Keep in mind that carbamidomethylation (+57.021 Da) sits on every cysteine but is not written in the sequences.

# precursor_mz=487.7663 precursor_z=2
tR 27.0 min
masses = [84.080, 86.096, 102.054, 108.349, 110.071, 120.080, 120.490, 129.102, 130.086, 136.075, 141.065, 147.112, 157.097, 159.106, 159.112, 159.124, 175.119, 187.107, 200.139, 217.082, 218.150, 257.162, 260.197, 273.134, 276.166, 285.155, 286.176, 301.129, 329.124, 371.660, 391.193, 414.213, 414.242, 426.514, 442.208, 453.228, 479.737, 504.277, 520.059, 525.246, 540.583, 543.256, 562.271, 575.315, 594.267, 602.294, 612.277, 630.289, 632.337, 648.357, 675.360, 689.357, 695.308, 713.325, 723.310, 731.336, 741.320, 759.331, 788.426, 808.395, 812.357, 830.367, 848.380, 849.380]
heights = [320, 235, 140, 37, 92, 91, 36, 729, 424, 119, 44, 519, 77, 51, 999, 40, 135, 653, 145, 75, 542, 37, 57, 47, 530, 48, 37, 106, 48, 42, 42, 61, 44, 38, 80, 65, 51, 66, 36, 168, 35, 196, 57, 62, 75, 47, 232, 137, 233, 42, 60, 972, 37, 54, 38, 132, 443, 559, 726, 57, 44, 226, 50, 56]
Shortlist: {"SVVGGAIDTR": "firm, 99%"}
Formula: C40H71N13O15
Theoretical neutral mass: 973.5193 Da
Mass error: -1.2 ppm
Share of listed intensity explained: 48%
Cleavages seen: 8 of 9
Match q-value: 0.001
Assigned peaks: immonium L/I = 86.096 | internal VG-CO = 129.102 | internal VG = 157.097 | a2 = 159.112 | y1 = 175.119 | b2 = 187.107 | internal DT = 217.082 | y2 = 276.166 | internal VGGA = 285.155 | b3 = 286.176 | y3 = 391.193 | y4 = 504.277 | y5 = 575.315 | y6 = 632.337 | y7 = 689.357 | y8 = 788.426

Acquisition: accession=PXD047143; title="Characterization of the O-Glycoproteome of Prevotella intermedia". Species of origin: Prevotella intermedia ATCC 25611 = DSM 20706. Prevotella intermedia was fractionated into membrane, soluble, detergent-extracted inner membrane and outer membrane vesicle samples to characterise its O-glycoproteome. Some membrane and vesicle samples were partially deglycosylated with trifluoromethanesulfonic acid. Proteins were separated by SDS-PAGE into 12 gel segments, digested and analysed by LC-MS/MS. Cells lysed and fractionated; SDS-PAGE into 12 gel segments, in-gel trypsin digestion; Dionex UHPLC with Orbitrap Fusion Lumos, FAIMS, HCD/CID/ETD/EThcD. Sample conditions: strain: ATCC 25611. Digestion: trypsin. MS used: Orbitrap Fusion Lumos.